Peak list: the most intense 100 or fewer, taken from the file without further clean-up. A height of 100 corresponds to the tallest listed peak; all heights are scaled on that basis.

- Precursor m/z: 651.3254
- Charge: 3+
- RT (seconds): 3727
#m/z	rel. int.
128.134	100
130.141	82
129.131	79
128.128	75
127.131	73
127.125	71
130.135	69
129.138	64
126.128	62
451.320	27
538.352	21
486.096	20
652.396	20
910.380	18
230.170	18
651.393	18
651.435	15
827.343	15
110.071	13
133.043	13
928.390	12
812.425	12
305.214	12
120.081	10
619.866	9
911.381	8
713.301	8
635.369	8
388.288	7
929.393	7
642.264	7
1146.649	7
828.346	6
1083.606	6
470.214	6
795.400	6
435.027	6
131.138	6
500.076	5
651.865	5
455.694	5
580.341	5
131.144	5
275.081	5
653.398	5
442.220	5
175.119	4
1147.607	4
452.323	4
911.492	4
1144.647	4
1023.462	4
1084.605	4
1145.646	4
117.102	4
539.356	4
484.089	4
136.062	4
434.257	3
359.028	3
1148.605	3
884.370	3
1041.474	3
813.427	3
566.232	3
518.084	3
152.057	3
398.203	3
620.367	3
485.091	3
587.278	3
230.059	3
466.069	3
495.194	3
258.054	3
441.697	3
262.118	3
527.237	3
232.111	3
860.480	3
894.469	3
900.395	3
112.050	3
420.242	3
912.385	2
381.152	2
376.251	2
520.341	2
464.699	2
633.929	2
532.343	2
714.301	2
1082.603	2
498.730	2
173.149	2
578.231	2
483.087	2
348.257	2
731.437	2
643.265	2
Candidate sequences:
#1 FNAHGDANTIVC[Carbamidomethyl]NSK[TMTpro], firm
Elemental formula: C76[13C]7H131N23[15N]2O27S
Monoisotopic mass: 1950.9542 Da
Mass error: +0.1 ppm
Bonds covered: 11 of 14
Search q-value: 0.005
Source protein: Galectin-1 (LGALS1, P09382)
Location: 50-64
Species: Homo sapiens
Measured neutral mass: 1950.954 Da
Order taken from the database: F1-N2, A3-H4, C12-N13
Assigned peaks: immonium H 110.071, immonium F 120.081, reporter 126.128, reporter 127.125, reporter 127.131, reporter 128.128, reporter 128.134, reporter 129.131, reporter 129.138, reporter 130.135, reporter 130.141, reporter 131.138, reporter 131.144, immonium C(cam) 133.043, b2 262.118, int C[Carbamidomethyl]N 275.081, tag ion 305.214, int AHGD 381.152, y4-NH3^2+ 398.203, a4 442.220, y1 451.320, y1 iso1 452.323, b9-H2O^2+ 455.694, b9^2+ 464.699, b4 470.214, y2-H2O 520.341, b5 527.237, y2 538.352, y2 iso1 539.356, y3-NH3 635.369, b6 642.264, b6 iso1 643.265, b7 713.301, b7 iso1 714.301, y4-NH3 795.400, y4 812.425, y4 iso1 813.427, b8 827.343, b8 iso1 828.346, y5-NH3 894.469, a9 900.395, b9-H2O 910.380, b9-H2O iso1 911.381, y5 911.492, b9-H2O iso2 912.385, b9 928.390, b9 iso1 929.393, b10-H2O 1023.462, b10 1041.474

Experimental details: Material from Homo sapiens was analysed. Cardiomyocytes were lysed in SDS, reduced, alkylated, digested with trypsin, labelled with TMTpro, pooled and split into 20 high-pH fractions. FFPE heart tissue was digested label-free. Both were run on nanoLC C18 with Orbitrap Exploris 480 DDA. Proteins were subjected to digestion with trypsin. Instrument: Orbitrap Exploris 480, HCD.